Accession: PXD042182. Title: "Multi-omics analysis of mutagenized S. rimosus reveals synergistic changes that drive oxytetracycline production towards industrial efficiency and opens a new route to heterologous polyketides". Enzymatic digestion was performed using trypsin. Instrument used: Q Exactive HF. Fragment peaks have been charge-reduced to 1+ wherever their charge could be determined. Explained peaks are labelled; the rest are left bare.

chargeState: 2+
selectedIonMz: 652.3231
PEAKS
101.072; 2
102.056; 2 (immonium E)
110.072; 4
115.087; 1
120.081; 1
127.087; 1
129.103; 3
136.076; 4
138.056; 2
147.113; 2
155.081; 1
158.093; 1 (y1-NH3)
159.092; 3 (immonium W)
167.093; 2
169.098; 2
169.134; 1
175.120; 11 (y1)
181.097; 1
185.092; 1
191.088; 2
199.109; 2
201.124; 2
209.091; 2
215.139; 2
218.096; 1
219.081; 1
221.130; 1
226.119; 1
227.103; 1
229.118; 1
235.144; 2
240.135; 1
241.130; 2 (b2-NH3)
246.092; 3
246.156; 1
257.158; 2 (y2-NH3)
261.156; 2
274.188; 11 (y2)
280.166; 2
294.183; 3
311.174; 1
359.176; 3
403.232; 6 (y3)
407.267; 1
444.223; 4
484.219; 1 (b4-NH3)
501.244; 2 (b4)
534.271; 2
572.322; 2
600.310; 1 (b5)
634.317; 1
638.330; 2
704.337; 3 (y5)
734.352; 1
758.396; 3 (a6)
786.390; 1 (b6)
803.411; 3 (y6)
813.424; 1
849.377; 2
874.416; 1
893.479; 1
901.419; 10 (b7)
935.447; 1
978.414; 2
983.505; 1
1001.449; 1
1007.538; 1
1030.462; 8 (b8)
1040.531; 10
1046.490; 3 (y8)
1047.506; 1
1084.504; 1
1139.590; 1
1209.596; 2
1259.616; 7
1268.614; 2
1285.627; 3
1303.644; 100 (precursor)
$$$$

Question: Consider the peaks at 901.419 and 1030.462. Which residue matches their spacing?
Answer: The spacing of 129.043 matches glutamate (E), whose residue mass is 129.043.

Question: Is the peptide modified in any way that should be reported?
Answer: No reportable modification.

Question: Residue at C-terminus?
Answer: Arginine (R)

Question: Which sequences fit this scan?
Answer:
1. TRNEVWDEVR, probability 0.99

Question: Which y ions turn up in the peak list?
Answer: y1, y2, y3, y5, y6 and y8.

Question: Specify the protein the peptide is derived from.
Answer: Daunorubicin/doxorubicin resistance ATP-binding protein DrrA (drrA16, A0ABY3Z9W8), residues 179 to 188.